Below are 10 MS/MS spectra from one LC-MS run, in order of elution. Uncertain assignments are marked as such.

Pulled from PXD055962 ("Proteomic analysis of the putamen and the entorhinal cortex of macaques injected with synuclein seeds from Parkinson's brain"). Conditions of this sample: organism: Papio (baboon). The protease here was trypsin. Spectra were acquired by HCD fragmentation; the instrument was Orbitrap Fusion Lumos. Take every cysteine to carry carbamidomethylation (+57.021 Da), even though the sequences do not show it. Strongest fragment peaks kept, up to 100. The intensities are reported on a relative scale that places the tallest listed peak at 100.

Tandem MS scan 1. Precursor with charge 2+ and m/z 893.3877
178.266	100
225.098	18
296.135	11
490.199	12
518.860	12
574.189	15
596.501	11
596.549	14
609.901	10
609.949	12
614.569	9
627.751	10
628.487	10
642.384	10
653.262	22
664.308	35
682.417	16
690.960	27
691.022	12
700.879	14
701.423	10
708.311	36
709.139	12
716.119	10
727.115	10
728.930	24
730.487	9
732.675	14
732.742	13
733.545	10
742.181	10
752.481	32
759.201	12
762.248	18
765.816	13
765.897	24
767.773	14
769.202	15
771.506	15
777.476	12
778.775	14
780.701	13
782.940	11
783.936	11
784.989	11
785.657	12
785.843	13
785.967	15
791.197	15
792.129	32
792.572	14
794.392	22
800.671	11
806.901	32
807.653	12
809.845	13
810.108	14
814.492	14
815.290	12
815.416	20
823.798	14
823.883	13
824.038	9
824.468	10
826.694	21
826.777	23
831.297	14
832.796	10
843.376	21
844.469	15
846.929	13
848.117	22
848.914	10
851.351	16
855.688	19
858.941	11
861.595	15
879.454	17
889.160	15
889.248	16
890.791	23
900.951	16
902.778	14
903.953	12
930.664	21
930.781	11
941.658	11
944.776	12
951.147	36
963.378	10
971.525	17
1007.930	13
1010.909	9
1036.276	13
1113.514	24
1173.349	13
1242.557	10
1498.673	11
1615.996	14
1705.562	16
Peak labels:
m/z 1113.514: y9+
m/z 1242.557: y10+ +E
m/z 225.098: b2+ +SH
m/z 296.135: b3+ +A
Peptide: SHATM(+15.99)EPEQTEPEQR
Assignment confidence: fairly high
Molecular formula: C71H112N22O30S
Calculated mass: 1784.7635 Da
Precursor error: -1.5 ppm
Neutral mass: 1784.761 Da

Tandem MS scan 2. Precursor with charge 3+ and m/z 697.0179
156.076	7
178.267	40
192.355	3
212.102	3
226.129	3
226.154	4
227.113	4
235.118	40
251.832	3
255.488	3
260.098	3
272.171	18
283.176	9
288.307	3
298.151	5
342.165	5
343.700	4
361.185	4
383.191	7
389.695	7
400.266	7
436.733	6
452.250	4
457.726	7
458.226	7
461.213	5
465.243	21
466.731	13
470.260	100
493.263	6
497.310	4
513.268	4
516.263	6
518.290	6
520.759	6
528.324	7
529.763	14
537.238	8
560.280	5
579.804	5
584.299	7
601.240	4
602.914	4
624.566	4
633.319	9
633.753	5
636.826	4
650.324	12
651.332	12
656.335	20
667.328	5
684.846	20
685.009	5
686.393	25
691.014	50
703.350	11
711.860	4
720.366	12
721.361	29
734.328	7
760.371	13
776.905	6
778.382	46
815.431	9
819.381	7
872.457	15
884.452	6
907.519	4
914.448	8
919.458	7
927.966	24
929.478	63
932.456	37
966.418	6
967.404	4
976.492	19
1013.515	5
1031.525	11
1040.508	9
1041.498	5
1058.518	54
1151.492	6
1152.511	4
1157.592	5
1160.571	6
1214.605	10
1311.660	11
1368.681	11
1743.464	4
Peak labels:
m/z 272.171: y2+ +PR
m/z 400.266: y3+ +K
m/z 528.324: y4+ +Q
m/z 686.393: y6+ +GT
m/z 343.700: y6++
m/z 815.431: y7+ +E
m/z 872.457: y8+ +G
m/z 436.733: y8++
m/z 929.478: y9+ +G
m/z 465.243: y9++
m/z 1058.518: y10+ +E
m/z 529.763: y10++
m/z 1157.592: y11+ +V
m/z 1214.605: y12+ +G
m/z 1311.660: y13+ +P
m/z 656.335: y13++
m/z 1368.681: y14+ +G
m/z 684.846: y14++
m/z 720.366: y15++ +A
m/z 776.905: y16++ +L
m/z 884.452: y18++ +SQ
m/z 927.966: y19++ +S
m/z 976.492: y20++ +P
m/z 651.332: y20+++
m/z 235.118: b2+ +HP
m/z 537.238: b5+ +SSQ
m/z 650.324: b6+ +L
m/z 721.361: b7+ +A
m/z 361.185: b7++
m/z 778.382: b8+ +G
m/z 389.695: b8++
m/z 932.456: b10+ +PG
m/z 466.731: b10++
m/z 1031.525: b11+ +V
m/z 516.263: b11++
m/z 1160.571: b12+ +E
m/z 1040.508: y10-H2O+
m/z 1041.498: y10-NH3+
m/z 520.759: y10-H2O++
m/z 919.458: y19-NH3++
m/z 703.350: b7-H2O+
m/z 760.371: b8-H2O+
m/z 914.448: b10-H2O+
m/z 457.726: b10-H2O++
m/z 1013.515: b11-H2O+
m/z 691.014: p-H2O+++
m/z 212.102: internal-GPG
m/z 226.154: internal-KP
m/z 383.191: internal-PGVE
m/z 513.268: internal-PSSQL
m/z 584.299: internal-PSSQLA
m/z 458.226: b10-H2O++ 13C
Peptide: HPSSQLAGPGVEGGEGTQKPR
Assignment confidence: high
Molecular formula: C87H141N29O31
Calculated mass: 2088.0348 Da
Precursor error: -1.4 ppm
Neutral mass: 2088.032 Da
Probable co-eluting peptide: LEGQM(+15.99)GEDGNSIK (2+, m/z 697.32): y5+ 518.290, y6+ 633.319, y8+ 819.381, y9+ 966.418, y11+ 1151.492

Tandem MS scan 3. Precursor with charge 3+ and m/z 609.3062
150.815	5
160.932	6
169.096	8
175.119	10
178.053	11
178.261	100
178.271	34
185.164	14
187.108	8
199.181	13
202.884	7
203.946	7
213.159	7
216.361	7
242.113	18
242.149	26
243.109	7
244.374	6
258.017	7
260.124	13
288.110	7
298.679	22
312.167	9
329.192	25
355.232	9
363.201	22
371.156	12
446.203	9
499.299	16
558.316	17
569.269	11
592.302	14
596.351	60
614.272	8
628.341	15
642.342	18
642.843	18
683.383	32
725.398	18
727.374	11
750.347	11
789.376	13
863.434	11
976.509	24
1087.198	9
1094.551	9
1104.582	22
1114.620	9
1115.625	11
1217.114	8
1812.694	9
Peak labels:
m/z 175.119: y1+ +R
m/z 329.192: y3+ +PG
m/z 499.299: y5+ +AV
m/z 596.351: y6+ +P
m/z 298.679: y6++
m/z 683.383: y7+ +S
m/z 642.342: y13++
m/z 260.124: b3+ +SAT
m/z 312.167: y3-NH3+
m/z 242.113: b3-H2O+
m/z 371.156: b4-H2O+
m/z 569.269: internal-PGPPGY
m/z 642.843: y13++ 13C
Peptide: SATEPGPPGYSVSPAVPGR
Assignment confidence: fairly high
Molecular formula: C80H124N22O27
Calculated mass: 1824.9006 Da
Precursor error: -2.1 ppm
Neutral mass: 1824.897 Da

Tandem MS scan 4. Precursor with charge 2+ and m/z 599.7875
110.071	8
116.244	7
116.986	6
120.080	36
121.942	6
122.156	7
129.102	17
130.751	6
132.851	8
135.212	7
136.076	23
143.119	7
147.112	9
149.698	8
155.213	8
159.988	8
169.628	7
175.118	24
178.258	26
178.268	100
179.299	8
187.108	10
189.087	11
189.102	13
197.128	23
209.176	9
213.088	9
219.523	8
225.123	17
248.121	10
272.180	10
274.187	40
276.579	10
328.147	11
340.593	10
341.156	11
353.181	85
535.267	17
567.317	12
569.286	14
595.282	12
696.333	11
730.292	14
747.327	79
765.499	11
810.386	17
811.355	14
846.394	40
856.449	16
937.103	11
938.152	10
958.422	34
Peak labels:
m/z 175.118: y1+ +R
m/z 274.187: y2+ +V
m/z 747.327: y6+
m/z 846.394: y7+ +V
m/z 225.123: b2+ +(-17.03)-QI
m/z 353.181: b3+ +Q
m/z 535.267: y9-H2O++
m/z 197.128: a2+
Peptide: (-17.03)-QIQVNDEDVR
Assignment confidence: high
Molecular formula: C49H79N15O20
Calculated mass: 1197.5626 Da
Precursor error: -1.8 ppm
Neutral mass: 1197.560 Da

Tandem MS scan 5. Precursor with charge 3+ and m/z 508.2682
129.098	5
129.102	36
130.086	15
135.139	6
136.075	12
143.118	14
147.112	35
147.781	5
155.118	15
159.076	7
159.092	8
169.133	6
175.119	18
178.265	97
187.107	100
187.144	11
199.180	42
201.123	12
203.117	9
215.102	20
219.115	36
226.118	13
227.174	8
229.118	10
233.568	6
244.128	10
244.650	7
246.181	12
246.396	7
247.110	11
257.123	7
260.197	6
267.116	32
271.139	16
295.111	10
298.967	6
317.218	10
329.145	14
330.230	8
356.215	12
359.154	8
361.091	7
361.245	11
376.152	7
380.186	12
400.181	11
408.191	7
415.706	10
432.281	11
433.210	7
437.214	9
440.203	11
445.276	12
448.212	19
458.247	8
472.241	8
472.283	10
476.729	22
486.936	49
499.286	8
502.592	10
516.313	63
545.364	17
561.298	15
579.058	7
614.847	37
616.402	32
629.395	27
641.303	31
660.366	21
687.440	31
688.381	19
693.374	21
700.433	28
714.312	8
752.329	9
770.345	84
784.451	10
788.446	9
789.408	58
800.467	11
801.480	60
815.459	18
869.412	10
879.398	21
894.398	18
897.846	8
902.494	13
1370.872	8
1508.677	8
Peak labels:
m/z 147.112: y1+ +K
m/z 246.181: y2+ +V
m/z 317.218: y3+ +A
m/z 445.276: y4+ +Q
m/z 516.313: y5+ +A
m/z 629.395: y6+ +I
m/z 700.433: y7+ +A
m/z 815.459: y8+ +D
m/z 472.283: y9++ +K
m/z 614.847: y12++ +GID
m/z 688.381: y13++ +F
m/z 295.111: b2+ +M(+15.99)F
m/z 894.398: b8+
m/z 129.102: y1-H2O+
m/z 130.086: y1-NH3+
m/z 499.286: y5-NH3+
m/z 267.116: a2+
m/z 486.936: p-CH4SO+++
m/z 502.592: p-NH3+++
m/z 271.139: internal-AQA
m/z 359.154: internal-DKD
m/z 433.210: internal-FGID
m/z 472.241: internal-IDKD
Peptide: M(+15.99)FGIDKDAIAQAVK
Assignment confidence: high
Molecular formula: C67H111N17O21S
Calculated mass: 1521.7861 Da
Precursor error: -2.2 ppm
Neutral mass: 1521.783 Da

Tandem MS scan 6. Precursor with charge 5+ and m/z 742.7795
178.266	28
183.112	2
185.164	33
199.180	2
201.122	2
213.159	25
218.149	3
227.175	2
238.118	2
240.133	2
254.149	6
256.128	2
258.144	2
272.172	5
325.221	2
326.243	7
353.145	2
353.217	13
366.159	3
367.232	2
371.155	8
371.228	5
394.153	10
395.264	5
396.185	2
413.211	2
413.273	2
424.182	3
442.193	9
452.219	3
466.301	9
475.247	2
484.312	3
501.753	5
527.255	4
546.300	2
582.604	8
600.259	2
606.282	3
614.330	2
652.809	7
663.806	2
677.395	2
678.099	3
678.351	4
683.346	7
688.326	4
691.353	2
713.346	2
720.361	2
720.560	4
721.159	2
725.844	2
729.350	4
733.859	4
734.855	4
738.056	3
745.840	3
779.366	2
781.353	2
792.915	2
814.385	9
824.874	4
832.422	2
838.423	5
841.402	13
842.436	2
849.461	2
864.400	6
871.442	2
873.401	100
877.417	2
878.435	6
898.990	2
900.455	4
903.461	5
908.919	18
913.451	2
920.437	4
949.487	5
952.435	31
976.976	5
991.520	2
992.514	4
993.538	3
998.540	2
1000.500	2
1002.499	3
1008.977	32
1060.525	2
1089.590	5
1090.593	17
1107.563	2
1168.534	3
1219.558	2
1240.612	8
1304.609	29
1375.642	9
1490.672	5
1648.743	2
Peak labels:
m/z 272.172: y2+ +PR
m/z 949.487: y8+
m/z 475.247: y8++
m/z 792.915: y14++
m/z 849.461: y15++ +L
m/z 898.990: y16++ +V
m/z 998.540: y18++ +AQ
m/z 903.461: y25+++
m/z 691.353: b6+
m/z 452.219: b8++ +PD
m/z 1002.499: b9+ +V
m/z 501.753: b9++
m/z 878.435: b25+++
Peptide: LPNQTHPDVPVGDESQAQVLHVVGDKPAFSFQPR
Assignment confidence: fairly high
Molecular formula: C165H253N47O51
Calculated mass: 3708.8649 Da
Precursor error: -1.0 ppm
Neutral mass: 3708.861 Da

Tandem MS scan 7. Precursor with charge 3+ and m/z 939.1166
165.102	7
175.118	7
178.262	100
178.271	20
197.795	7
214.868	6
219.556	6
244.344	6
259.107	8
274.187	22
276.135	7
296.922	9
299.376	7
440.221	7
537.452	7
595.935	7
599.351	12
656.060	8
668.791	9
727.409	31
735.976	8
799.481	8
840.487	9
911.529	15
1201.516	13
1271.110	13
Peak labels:
m/z 175.118: y1+ +R
m/z 274.187: y2+ +V
m/z 599.351: y5+ +PLD
m/z 727.409: y7+ +GA
m/z 840.487: y8+ +L
m/z 911.529: y9+ +A
m/z 276.135: b2+ +FQ
m/z 1201.516: b12+
m/z 259.107: b2-NH3+
m/z 440.221: internal-PARD
Peptide: FQPARDGEAGGDAGQGGGFEALGAPLDVR
Assignment confidence: fairly high
Molecular formula: C120H183N37O42
Calculated mass: 2814.3321 Da
Precursor error: -1.5 ppm
Neutral mass: 2814.328 Da

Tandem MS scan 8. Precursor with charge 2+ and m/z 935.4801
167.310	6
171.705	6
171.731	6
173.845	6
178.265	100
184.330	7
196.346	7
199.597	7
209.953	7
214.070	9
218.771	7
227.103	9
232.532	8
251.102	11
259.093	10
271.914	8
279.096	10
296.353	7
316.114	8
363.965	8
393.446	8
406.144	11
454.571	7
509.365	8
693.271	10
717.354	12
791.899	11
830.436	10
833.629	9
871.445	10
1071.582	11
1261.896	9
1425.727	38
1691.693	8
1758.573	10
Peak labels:
m/z 717.354: y6+
m/z 830.436: y7+ +I
m/z 1071.582: y9+ +LQ
m/z 1425.727: y12+ +PEQ
Peptide: ETITPEQLQIAEDNLR
Assignment confidence: fairly high
Molecular formula: C79H132N22O30
Calculated mass: 1868.9480 Da
Precursor error: -1.2 ppm
Neutral mass: 1868.946 Da

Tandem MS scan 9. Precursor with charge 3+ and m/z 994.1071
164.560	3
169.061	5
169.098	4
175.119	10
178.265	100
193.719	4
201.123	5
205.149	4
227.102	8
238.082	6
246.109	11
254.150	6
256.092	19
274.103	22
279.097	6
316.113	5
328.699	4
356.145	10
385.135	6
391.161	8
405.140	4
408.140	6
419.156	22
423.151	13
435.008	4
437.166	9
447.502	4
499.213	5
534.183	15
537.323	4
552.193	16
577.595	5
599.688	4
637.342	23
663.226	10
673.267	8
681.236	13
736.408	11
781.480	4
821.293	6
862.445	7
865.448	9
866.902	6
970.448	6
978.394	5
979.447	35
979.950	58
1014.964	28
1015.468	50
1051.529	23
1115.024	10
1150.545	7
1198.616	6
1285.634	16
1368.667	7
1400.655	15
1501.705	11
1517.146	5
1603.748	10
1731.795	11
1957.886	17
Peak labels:
m/z 175.119: y1+ +R
m/z 637.342: y5+
m/z 736.408: y6+ +V
m/z 865.448: y7+ +E
m/z 1051.529: y8+ +W
m/z 1285.634: y10+ +SF
m/z 1400.655: y11+ +D
m/z 1501.705: y12+ +T
m/z 1731.795: y14+ +ET
m/z 1957.886: y16+ +PE
m/z 979.447: y16++
m/z 1014.964: y17++ +A
m/z 1115.024: y19++ +SL
m/z 1150.545: y20++ +A
m/z 274.103: b3+ +(+42.01)-SGS
m/z 437.166: b4+ +Y
m/z 552.193: b5+ +D
m/z 681.236: b6+ +E
m/z 970.448: y16-H2O++
m/z 169.061: b2-H2O+
m/z 256.092: b3-H2O+
m/z 419.156: b4-H2O+
m/z 534.183: b5-H2O+
m/z 663.226: b6-H2O+
m/z 821.293: b8-H2O+
m/z 246.109: a3+
m/z 169.098: internal-AP
m/z 201.123: internal-SL
m/z 227.102: internal-PE
m/z 279.097: internal-YD
m/z 316.113: internal-DEA
m/z 356.145: internal-PEE
m/z 408.140: internal-YDE
m/z 423.151: internal-GSYD
m/z 673.267: internal-PEETTD
m/z 979.950: y16++ 13C
m/z 1015.468: y17++ 13C
Peptide: (+42.01)-SGSYDEASLAPEETTDSFWEVGNYKR
Assignment confidence: high
Molecular formula: C130H186N32O49
Calculated mass: 2979.3046 Da
Precursor error: -1.7 ppm
Neutral mass: 2979.299 Da

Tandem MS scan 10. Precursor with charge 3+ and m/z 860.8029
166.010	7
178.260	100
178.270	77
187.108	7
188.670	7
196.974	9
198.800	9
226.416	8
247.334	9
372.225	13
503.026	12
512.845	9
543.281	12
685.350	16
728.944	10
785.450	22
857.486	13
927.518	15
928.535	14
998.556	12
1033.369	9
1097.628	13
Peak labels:
m/z 372.225: y4+
m/z 785.450: y9+
m/z 927.518: y11+ +AA
m/z 998.556: y12+ +A
m/z 1097.628: y13+ +V
m/z 543.281: b6+
m/z 685.350: b8+ +AA
Peptide: ATEAVAAAVGTGAATAAVVAAAGIAATGPAK
Assignment confidence: low
Neutral mass: 2579.387 Da